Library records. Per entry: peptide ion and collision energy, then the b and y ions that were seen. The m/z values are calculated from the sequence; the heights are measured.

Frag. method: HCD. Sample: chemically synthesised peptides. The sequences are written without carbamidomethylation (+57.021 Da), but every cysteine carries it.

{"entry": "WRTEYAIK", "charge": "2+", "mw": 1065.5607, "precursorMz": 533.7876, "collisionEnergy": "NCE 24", "mz": [147.113, 260.197, 331.234, 343.188, 368.674, 404.193, 440.748, 460.735, 494.297, 573.278, 724.388, 736.341, 807.378, 920.462], "height": [65, 22, 4, 3, 2, 13, 2, 4, 11, 16, 7, 9, 85, 100], "label": ["y1", "y2", "y3", "b2", "b5++", "b6++", "y7++", "b7++", "y4", "b4", "y6", "b5", "b6", "b7"]}

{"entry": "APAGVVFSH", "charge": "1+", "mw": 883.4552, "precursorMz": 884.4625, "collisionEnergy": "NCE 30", "mz": [156.077, 243.109, 297.156, 390.177, 396.224, 489.246, 495.293, 588.314, 642.361, 645.336, 716.373, 729.393], "height": [70, 70, 42, 100, 85, 91, 83, 25, 47, 34, 26, 26], "label": ["y1", "y2", "b4", "y3", "b5", "y4", "b6", "y5", "b7", "y6", "y7", "b8"]}

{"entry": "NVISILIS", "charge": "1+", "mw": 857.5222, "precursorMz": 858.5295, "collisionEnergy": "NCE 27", "mz": [214.119, 327.203, 414.235, 527.319, 640.403, 753.487], "height": [27, 37, 41, 71, 100, 44], "label": ["b2", "b3", "b4", "b5", "b6", "b7"]}

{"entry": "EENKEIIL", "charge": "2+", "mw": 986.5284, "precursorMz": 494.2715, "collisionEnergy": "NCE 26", "mz": [132.102, 245.186, 259.092, 372.182, 428.724, 501.230, 630.273, 729.451, 743.357, 856.441], "height": [76, 36, 5, 4, 4, 4, 14, 10, 100, 33], "label": ["y1", "y2", "b2", "b6++", "b7++", "b4", "b5", "y6", "b6", "b7"]}

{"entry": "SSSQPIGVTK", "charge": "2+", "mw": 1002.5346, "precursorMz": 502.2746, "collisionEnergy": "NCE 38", "mz": [147.113, 175.071, 248.160, 307.697, 347.229, 404.250, 517.334, 614.387, 829.478], "height": [10, 30, 29, 7, 6, 44, 13, 100, 6], "label": ["y1", "b2", "y2", "y6++", "y3", "y4", "y5", "y6", "y8"]}

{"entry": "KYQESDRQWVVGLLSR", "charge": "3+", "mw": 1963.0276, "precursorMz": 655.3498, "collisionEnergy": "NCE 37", "mz": [175.119, 262.151, 275.137, 292.166, 375.235, 420.224, 454.217, 488.319, 518.246, 545.341, 607.362, 611.286, 644.409, 660.820, 664.875, 708.391, 738.865, 743.477, 751.326, 772.913, 836.942, 907.427, 918.474, 929.557, 1057.615], "height": [40, 10, 9, 12, 10, 4, 3, 7, 4, 57, 57, 7, 57, 6, 6, 34, 3, 22, 3, 37, 78, 3, 100, 15, 10], "label": ["y1", "y2", "b4++", "b2", "y3", "b3", "b7++", "y4", "b8++", "y5", "y10++", "b9++", "y6", "b10++", "y11++", "y12++", "b12++", "y7", "b6", "y13++", "y14++", "b7", "y15++", "y8", "y9"]}

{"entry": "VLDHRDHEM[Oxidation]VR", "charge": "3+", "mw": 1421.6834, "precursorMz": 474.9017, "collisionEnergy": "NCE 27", "mz": [175.119, 213.160, 328.187, 344.166, 368.690, 437.220, 479.730, 501.741, 548.259, 605.773, 662.315, 687.324], "height": [8, 12, 6, 9, 6, 5, 8, 4, 69, 100, 55, 8], "label": ["y1", "b2", "b3", "y5++", "b6++", "b7++", "y7++", "b8++", "y8++", "y9++", "y10++", "y5"]}

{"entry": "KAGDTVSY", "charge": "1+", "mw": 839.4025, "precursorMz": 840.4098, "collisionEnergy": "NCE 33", "mz": [257.161, 269.113, 372.188, 473.235, 572.304, 659.336], "height": [14, 16, 98, 38, 100, 40], "label": ["b3", "y2", "b4", "b5", "b6", "b7"]}

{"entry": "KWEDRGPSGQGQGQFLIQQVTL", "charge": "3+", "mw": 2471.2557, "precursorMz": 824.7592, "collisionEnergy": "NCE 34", "mz": [132.102, 233.150, 315.182, 332.218, 444.224, 460.277, 559.251, 571.273, 588.335, 599.784, 663.813, 692.324, 715.352, 756.353, 829.887, 869.426, 886.429, 942.971, 956.458, 1007.000, 1013.480, 1071.030, 1141.538, 1326.619, 1383.640], "height": [20, 93, 3, 6, 2, 3, 5, 8, 2, 3, 20, 16, 6, 78, 99, 6, 100, 46, 4, 15, 5, 16, 5, 4, 2], "label": ["y1", "y2", "b2", "y3", "b3", "y4", "b4", "b10++", "y5", "b11++", "b12++", "b13++", "b5", "b14++", "b15++", "b7", "b16++", "b17++", "b8", "b18++", "b9", "b19++", "b10", "b12", "b13"]}

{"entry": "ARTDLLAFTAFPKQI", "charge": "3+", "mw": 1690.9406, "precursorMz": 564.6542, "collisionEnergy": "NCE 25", "mz": [132.102, 243.158, 260.160, 316.692, 335.698, 352.211, 371.216, 388.255, 402.734, 444.220, 444.751, 476.269, 485.308, 495.274, 530.793, 557.304, 604.327, 632.377, 670.388, 703.414, 716.901, 741.425, 780.930, 804.461, 888.494, 951.530, 989.541, 1022.567, 1060.579, 1207.647, 1432.795], "height": [17, 4, 9, 10, 7, 2, 22, 7, 6, 3, 15, 9, 86, 34, 5, 26, 3, 58, 44, 42, 3, 100, 41, 33, 34, 12, 5, 4, 16, 12, 1], "label": ["y1", "y4++", "y2", "y5++", "b6++", "y6++", "b7++", "y3", "y7++", "b4", "b8++", "y8++", "y4", "b9++", "b10++", "b5", "b11++", "y5", "b6", "y6", "b13++", "b7", "b14++", "y7", "b8", "y8", "b9", "y9", "b10", "b11", "b13"]}

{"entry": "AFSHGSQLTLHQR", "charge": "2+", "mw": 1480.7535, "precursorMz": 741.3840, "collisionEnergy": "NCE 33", "mz": [175.119, 219.113, 303.178, 306.145, 440.236, 443.204, 500.225, 520.286, 553.320, 587.257, 588.815, 632.331, 654.368, 705.865, 715.316, 767.452, 828.400, 895.511, 929.448, 982.543, 1039.564, 1042.532, 1176.623, 1179.591, 1263.655, 1307.649], "height": [19, 11, 14, 3, 23, 13, 12, 4, 13, 6, 71, 46, 22, 13, 9, 20, 6, 16, 4, 25, 100, 5, 10, 4, 10, 4], "label": ["y1", "b2", "y2", "b3", "y3", "b4", "b5", "y9++", "y4", "b6", "y10++", "y11++", "y5", "y12++", "b7", "y6", "b8", "y7", "b9", "y8", "y9", "b10", "y10", "b11", "y11", "b12"]}

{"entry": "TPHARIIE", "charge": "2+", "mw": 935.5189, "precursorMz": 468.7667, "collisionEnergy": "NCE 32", "mz": [148.060, 199.108, 261.145, 282.156, 336.167, 338.698, 369.716, 395.240, 418.243, 530.330, 563.305, 601.367, 676.389, 738.426, 835.478], "height": [6, 7, 2, 4, 3, 3, 100, 2, 25, 6, 1, 40, 3, 38, 4], "label": ["y1", "b2", "y2", "b5++", "b3", "b6++", "y6++", "b7++", "y7++", "y4", "b5", "y5", "b6", "y6", "y7"]}